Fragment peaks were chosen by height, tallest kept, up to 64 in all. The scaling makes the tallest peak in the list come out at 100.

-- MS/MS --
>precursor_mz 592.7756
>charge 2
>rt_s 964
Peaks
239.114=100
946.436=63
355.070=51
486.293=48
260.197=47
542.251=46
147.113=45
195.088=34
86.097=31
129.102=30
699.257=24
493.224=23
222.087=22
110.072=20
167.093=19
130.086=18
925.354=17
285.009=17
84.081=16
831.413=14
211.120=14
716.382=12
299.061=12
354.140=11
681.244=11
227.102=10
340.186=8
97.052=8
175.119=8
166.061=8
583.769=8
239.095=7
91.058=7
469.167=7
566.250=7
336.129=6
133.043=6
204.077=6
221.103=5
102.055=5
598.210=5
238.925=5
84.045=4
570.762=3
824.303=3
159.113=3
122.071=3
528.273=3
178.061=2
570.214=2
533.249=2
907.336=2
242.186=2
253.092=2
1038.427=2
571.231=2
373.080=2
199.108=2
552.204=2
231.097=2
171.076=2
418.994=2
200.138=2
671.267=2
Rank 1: THDDTEPELK (0.99)
Elemental formula: C49H77N13O21 | Calculated monoisotopic mass: 1183.5357 Da | Precursor error: +0.8 ppm | Taxon: Giardia intestinalis | Measured neutral mass: 1183.537 Da | Order not fixed by the main ion series: P7-E8
Peaks accounted for:
147.113	y1
260.197	y2
486.293	y4
716.382	y6
831.413	y7
946.436	y8
542.251	y9²⁺
239.114	b2
354.140	b3
469.167	b4
570.214	b5
699.257	b6
925.354	b8
129.102	y1-H2O
130.086	y1-NH3
242.186	y2-H2O
533.249	y9-H2O²⁺
221.103	b2-H2O
336.129	b3-H2O
552.204	b5-H2O
681.244	b6-H2O
907.336	b8-H2O
211.120	a2
671.267	a6
583.769	precursor-H2O²⁺
199.108	int(EP-CO)
227.102	int(EP)
231.097	int(TE)
253.092	int(HD)
340.186	int(PEL)
84.045	imm. E-H2O
84.081	imm. K-NH3
86.097	imm. L/I
102.055	imm. E
110.072	imm. H

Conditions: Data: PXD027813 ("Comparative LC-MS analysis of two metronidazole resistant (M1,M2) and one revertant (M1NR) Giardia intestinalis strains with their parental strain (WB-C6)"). Sample species: Giardia lamblia ATCC 50803. Recorded for this sample: material: trophozoite cells; medium: TYI-S-33; strain: WB-C6; genotype: parental, metronidazole sensitive. Peptides were generated by digestion with trypsin. The peptide ions were fragmented by HCD; the mass spectrometer was Q Exactive Plus.